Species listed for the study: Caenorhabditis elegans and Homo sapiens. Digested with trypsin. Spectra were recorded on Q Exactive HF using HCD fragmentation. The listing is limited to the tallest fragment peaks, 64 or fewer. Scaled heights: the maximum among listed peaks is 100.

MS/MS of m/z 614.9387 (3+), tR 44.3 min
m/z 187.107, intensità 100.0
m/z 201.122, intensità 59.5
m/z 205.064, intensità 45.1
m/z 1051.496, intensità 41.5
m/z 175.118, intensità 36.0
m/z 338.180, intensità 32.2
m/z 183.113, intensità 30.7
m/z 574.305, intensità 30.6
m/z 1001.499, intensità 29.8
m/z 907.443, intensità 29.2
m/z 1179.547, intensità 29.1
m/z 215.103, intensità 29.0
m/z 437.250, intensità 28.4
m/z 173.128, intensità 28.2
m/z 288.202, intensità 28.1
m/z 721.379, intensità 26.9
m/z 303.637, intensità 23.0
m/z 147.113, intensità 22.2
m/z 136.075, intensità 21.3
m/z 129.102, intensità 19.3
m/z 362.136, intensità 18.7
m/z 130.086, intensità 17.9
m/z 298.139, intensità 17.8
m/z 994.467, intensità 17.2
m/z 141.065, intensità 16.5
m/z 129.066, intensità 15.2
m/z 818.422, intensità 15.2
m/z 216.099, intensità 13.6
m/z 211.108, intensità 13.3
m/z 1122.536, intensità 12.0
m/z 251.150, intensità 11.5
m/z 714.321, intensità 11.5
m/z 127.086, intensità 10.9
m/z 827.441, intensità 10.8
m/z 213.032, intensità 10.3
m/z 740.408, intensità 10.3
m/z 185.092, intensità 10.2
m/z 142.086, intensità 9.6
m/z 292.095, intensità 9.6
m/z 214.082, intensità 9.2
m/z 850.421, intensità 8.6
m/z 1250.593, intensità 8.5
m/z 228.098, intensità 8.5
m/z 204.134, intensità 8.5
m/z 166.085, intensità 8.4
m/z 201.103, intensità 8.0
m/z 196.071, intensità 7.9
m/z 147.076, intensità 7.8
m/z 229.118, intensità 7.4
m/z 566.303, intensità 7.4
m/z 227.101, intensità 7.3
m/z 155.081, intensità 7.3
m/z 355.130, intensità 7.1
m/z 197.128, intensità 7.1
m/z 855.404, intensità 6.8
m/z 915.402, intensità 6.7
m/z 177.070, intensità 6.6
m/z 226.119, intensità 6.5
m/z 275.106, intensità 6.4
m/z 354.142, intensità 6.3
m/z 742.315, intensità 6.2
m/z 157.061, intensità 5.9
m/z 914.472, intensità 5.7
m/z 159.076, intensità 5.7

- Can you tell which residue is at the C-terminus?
  Arginine (R)

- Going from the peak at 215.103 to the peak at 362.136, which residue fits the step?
  The gap comes to 147.033. The residue that fits is methionine (M) with oxidation, residue mass 147.035.

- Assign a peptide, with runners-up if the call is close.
  DVM[Oxidation]GSSAGAGSGEFHVYR, 0.99

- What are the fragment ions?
  175.118,y1 +R
338.180,y2 +Y
437.250,y3 +V
574.305,y4 +H
721.379,y5 +F
850.421,y6 +E
907.443,y7 +G
994.467,y8 +S
1051.496,y9 +G
1122.536,y10 +A
1179.547,y11 +G
1250.593,y12 +A
215.103,b2 +DV
362.136,b3 +M[Oxidation]
298.139,b3-CH4SO
187.107,a2
129.066,internal AG
141.065,internal SA-H2O
159.076,internal SA
177.070,internal M[Oxidation]G-CO
205.064,internal M[Oxidation]G
216.099,internal SAG
292.095,internal M[Oxidation]GS
136.075,imm. Y